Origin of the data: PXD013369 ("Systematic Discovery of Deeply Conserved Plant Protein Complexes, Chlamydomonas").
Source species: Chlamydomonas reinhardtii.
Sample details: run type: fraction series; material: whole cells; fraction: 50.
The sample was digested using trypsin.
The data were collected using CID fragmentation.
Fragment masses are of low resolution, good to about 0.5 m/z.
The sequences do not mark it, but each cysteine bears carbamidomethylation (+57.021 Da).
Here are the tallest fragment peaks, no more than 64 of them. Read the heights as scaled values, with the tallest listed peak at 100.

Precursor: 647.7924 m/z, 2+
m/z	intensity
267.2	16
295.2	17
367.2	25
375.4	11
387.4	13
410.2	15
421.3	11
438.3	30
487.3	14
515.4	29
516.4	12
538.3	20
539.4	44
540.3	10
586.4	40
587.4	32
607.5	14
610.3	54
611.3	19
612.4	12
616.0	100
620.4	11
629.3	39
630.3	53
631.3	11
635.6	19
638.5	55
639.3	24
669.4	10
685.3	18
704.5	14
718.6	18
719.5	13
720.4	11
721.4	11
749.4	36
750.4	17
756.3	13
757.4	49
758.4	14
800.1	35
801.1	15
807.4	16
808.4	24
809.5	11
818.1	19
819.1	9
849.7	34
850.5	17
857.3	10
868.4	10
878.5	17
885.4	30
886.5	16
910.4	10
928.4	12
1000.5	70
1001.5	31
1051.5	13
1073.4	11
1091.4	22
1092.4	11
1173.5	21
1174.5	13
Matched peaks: y3 367.2 | y4 438.3 | y5 539.4 | y6 610.3 | y7 757.4 | y8 885.4 | y9 1000.5 | b2 295.2 | b3 410.2 | b4 538.3 | b5 685.3 | b6 756.3 | b7 857.3 | b8 928.4 | b9 1091.4 | b8-18 910.4 | b9-18 1073.4 | a2 267.2 | p-18^2 638.5 | y5 13C 540.3 | y6 13C 611.3 | y7 13C 758.4 | y8 13C 886.5 | y9 13C 1001.5 | b9 13C 1092.4
Call: M(+15.99)FDQFATAYGK
Confidence: 0.99
Modifications: oxidation on M1
Chemical formula: C59H83N13O18S
Calculated monoisotopic mass: 1293.5700 Da
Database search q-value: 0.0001